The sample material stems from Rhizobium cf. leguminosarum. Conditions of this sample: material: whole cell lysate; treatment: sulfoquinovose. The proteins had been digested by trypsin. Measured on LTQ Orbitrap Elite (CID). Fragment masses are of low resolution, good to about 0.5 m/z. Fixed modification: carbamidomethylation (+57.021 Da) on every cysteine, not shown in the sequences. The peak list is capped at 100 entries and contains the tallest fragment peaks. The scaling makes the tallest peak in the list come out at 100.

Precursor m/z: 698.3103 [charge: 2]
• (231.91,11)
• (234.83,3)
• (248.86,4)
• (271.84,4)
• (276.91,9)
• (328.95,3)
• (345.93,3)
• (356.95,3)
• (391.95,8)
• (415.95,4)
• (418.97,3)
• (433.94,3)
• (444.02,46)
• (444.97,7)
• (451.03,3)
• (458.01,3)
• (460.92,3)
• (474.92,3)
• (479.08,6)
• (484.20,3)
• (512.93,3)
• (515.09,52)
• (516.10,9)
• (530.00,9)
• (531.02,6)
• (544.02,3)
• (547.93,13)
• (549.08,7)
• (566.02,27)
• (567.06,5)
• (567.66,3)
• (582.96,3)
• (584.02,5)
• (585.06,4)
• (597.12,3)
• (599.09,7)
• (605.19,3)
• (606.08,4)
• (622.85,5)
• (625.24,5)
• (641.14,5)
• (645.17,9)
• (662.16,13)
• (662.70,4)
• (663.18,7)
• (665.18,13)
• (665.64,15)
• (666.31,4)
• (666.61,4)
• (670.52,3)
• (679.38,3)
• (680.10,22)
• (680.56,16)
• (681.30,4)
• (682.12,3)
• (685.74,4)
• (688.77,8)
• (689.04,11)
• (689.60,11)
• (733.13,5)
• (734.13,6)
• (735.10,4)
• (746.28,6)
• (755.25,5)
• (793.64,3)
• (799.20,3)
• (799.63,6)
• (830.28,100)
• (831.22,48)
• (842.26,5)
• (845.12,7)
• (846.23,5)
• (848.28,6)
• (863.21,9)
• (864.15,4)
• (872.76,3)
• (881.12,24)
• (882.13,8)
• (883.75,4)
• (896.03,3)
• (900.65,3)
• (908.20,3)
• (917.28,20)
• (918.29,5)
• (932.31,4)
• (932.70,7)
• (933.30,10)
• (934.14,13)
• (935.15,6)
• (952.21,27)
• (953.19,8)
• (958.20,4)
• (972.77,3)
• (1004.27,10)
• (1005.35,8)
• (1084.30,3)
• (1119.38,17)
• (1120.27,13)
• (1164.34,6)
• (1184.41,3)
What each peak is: {"y2+ +GR": 231.91, "y4+ +PD": 444.02, "y5+ +A": 515.09, "y6+ +F": 662.16, "y7+ +A": 733.13, "y8+ +P": 830.28, "y9+ +S": 917.28, "y10+ +S": 1004.27, "y11+ +D": 1119.38, "b2+ +FE": 276.91, "b3+ +D": 391.95, "b4+ +S": 479.08, "b5+ +S": 566.02, "b7+ +PA": 734.13, "b8+ +F": 881.12, "b9+ +A": 952.21, "b11+ +PD": 1164.34, "y3-H2O+": 328.95, "b4-H2O+": 460.92, "b5-H2O+": 547.93, "b8-H2O+": 863.21, "b9-H2O+": 934.14, "a2+": 248.86, "a4+": 451.03, "y6-NH3+ or b6-H2O+": 645.17, "precursor-H2O++": 689.04, "y4+ iso1": 444.97, "y5+ iso1": 516.10, "b5+ iso1": 567.06, "y8+ iso1": 831.22, "b8-H2O+ iso1": 864.15, "b8+ iso1": 882.13, "y9+ iso1": 918.29, "b9-H2O+ iso1": 935.15, "b9+ iso1": 953.19, "y10+ iso1": 1005.35, "y11+ iso1": 1120.27}
Peptide call: FEDSSPAFAPDGR [99%]
Elemental formula: C61H86N16O22 | Calculated mass: 1394.6103 Da | Explained intensity: 64% | Bond coverage: 9 of 12 | From protein: Creatininase (A4U53_04935, A0A179BH33) | Location: 8-20 | Neutral mass: 1394.606 Da | Order not fixed by the main ion series: F1-E2, P10-D11, G12-R13